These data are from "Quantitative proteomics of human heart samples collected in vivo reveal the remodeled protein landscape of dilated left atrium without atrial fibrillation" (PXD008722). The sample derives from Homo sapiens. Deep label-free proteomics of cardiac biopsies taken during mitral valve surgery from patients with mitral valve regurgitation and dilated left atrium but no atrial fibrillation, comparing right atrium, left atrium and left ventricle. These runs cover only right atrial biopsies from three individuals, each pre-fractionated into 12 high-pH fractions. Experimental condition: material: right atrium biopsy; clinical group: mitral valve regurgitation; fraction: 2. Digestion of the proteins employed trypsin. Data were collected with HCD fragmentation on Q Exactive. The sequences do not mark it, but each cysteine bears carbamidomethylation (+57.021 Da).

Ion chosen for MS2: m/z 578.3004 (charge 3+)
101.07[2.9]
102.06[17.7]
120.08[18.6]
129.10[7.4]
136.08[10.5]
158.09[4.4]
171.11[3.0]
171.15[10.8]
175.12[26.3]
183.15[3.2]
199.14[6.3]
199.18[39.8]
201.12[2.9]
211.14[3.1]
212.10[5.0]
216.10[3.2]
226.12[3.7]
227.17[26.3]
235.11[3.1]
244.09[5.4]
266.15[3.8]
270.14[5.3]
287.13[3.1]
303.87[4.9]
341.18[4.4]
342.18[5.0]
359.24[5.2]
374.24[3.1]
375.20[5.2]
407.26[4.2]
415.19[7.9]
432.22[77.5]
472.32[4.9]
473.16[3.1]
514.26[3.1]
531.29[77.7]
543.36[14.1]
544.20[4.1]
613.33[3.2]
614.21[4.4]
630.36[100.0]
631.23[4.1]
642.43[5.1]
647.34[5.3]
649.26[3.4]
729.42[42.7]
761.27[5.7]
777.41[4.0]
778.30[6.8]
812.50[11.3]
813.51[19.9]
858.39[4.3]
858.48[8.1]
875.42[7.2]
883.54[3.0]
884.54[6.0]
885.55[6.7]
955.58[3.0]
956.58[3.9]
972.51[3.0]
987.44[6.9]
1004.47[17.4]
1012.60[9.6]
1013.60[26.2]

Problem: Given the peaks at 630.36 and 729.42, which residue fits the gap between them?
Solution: The observed gap, 99.06, agrees with the residue mass of valine (V), 99.07.

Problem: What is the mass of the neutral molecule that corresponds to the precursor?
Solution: 1731.879 Da = 3 × (m/z − 1.00728).

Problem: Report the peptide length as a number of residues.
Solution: 16 amino acid residues.

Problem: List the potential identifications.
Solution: LLFSADNNEVVVGAER
Estimated confidence: 0.99
Other possibilities: nothing close

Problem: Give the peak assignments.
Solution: y1 (175.12); y3 (375.20); y4 (432.22); y5 (531.29); y5 2+ (266.15); y6 (630.36); y7 (729.42); y9 (972.51); b2 (227.17); b3 (374.24); b6 (647.34); b8 (875.42); b9 (1004.47); y1-NH3 (158.09); y2-NH3 (287.13); y4-NH3 (415.19); y5-NH3 (514.26); y6-NH3 (613.33); b8-NH3 (858.39); b9-NH3 (987.44); a2 (199.18); int(VV-CO) (171.15); int(VV) (199.14); int(NE-CO) (216.10); int(FS) (235.11); int(NE) (244.09); int(DNNE) (473.16); Imm-E (102.06); Imm-F (120.08)